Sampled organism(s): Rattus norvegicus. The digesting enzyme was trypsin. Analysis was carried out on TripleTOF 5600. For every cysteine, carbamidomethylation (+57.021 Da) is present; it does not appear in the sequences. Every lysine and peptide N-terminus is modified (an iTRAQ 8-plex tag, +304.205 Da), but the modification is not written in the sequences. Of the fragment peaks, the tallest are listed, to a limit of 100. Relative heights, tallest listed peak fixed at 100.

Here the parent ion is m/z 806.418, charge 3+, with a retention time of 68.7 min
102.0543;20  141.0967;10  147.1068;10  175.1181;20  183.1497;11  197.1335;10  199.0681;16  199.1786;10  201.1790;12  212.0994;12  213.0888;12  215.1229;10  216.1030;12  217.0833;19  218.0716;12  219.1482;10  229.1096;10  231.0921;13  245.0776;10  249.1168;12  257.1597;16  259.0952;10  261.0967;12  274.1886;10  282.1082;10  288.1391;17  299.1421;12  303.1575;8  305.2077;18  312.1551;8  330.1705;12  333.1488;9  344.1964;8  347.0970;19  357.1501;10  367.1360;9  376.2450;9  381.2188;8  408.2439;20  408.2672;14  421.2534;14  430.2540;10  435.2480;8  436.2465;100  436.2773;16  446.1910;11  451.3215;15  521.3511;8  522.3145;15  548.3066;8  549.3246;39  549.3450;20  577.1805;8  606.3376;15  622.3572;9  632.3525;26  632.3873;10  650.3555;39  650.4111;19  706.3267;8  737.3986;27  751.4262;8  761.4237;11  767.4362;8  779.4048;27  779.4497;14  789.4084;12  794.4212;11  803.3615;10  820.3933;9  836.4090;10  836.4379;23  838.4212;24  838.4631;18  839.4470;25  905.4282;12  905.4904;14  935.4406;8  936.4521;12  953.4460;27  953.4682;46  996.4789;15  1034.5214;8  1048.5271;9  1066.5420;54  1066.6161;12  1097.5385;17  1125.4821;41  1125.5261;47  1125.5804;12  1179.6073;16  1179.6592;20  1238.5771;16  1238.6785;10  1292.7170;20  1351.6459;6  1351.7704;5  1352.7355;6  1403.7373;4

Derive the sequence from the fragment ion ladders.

A precursor at m/z 806.418 with charge 3+ means a neutral mass of 2416.232 Da.

y series | from C-terminus | start H2O + H+ (19.018):
y1 175.1181: +156.1003 = R
y2 274.1886: +99.0705 = V
y3 421.2534: +147.0648 = F
y5 650.3555: +229.1021 = a gap, perhaps Q + T
y6 737.3986: +87.0431 = S
y8 953.4682: +216.0696 = a gap, perhaps D + T, or E + S
y9 1066.5420: +113.0738 = L/I
y11 1292.7170: +226.1750 = maybe L/I + L/I
What is left from the last y ion to MH+: 1124.52 = residues left unassigned

b series | from N-terminus | start H+ (1.007):
b1 436.2465: +435.2392 = M with the terminal +304.21
b2 549.3450: +113.0985 = L/I
b 836.4379: +287.0929 = residues left unassigned
b 996.4789: +160.0410 = C(+57.02)
b 1125.5261: +129.0472 = E

What the steps support is ML[gap 287.0929]CE[gap 226.1750]L[gap 216.0696]S[gap 229.1021]FVR; they leave the rest open. L is written for L/I.

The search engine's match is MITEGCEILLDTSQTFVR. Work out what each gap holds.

- TEG: calculated 287.112, observed 287.0929
- IL: calculated 226.168, observed 226.1750
- DT: calculated 216.075, observed 216.0696
- QT: calculated 229.106, observed 229.1021
Peptide mass: 2416.228 Da (calculated).

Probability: 99%
Labelled peaks: Imm-E at 102.0543, y(1) at 175.1181, y(2)-NH3 at 257.1597, y(2) at 274.1886, y(3) at 421.2534, b(1) at 436.2465, a(2) at 521.3511, b(2) at 549.3450, y(5)-H2O at 632.3525, y(5) at 650.3555, y(6) at 737.3986, b(4)-H2O at 761.4237, b(5) at 836.4379, y(8)-H2O at 935.4406, y(8)-NH3 at 936.4521, y(8) at 953.4682, b(6) at 996.4789, y(9)-H2O at 1048.5271, y(9) at 1066.5420, b(7) at 1125.5261, y(10) at 1179.6592, y(11) at 1292.7170, y(12)-H2O at 1403.7373